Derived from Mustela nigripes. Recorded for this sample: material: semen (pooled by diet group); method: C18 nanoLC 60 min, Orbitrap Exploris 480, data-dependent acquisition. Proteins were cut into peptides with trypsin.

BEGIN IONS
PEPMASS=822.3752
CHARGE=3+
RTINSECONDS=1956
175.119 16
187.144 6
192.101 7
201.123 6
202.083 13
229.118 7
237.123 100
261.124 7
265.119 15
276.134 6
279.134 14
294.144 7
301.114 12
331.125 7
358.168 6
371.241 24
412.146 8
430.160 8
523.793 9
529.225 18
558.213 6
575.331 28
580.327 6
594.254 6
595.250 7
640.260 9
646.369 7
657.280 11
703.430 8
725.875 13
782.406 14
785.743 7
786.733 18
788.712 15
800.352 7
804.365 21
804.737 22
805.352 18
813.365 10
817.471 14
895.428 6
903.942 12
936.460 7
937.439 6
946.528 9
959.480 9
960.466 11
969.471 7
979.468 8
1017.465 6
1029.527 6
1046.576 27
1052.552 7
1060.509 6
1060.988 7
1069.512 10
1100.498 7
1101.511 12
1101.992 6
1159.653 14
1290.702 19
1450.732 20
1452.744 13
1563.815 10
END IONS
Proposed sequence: TYSNEC[+57.0215]M[+15.9949]LC[+57.0215]MLTQNKGFPVR, high
Elemental formula: C103H165N29O33S4
Mass error: +1.2 ppm
Share of listed intensity explained: 45%
Measured neutral mass: 2464.104 Da
Interpreted peaks:
237.123  a2
575.331  y5
1046.576  y9
371.241  y3
1450.732  y12
1290.702  y11
175.119  y1
265.119  b2
817.471  y7
1159.653  y10
782.406  y13 2+
725.875  y12 2+
202.083  internal-SN
1563.815  y13
523.793  y9 2+
703.430  y6
331.125  internal-SNE
580.327  y10 2+